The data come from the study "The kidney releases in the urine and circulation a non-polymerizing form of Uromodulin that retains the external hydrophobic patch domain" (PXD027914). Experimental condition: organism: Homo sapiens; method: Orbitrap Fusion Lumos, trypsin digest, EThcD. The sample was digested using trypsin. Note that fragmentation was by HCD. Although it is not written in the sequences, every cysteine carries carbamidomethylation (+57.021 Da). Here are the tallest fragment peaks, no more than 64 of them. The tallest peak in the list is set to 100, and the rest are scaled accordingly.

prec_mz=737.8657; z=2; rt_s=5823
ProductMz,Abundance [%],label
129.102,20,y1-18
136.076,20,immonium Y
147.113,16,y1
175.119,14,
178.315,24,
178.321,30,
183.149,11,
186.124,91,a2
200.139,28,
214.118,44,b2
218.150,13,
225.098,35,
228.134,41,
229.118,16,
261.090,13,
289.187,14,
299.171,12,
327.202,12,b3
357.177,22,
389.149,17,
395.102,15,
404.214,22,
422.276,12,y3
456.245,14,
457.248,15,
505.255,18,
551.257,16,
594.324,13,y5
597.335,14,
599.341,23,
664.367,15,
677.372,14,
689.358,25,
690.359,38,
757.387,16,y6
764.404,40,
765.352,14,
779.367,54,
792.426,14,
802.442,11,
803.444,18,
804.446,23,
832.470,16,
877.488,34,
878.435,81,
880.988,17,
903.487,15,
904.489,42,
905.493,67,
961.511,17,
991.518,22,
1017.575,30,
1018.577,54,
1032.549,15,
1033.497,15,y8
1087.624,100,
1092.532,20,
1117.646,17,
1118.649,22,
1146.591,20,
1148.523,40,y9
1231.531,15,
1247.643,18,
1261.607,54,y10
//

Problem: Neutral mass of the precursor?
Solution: 1473.717 Da. Working: subtract the proton mass 1.00728 from the m/z, then multiply by 2.

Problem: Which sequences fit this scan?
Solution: NVLDEFYGDFKK (0.99)

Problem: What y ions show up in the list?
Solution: y1, y3, y5, y6, y8, y9 and y10.

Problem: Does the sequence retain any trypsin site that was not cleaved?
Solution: The number of missed sites is 1: after K11.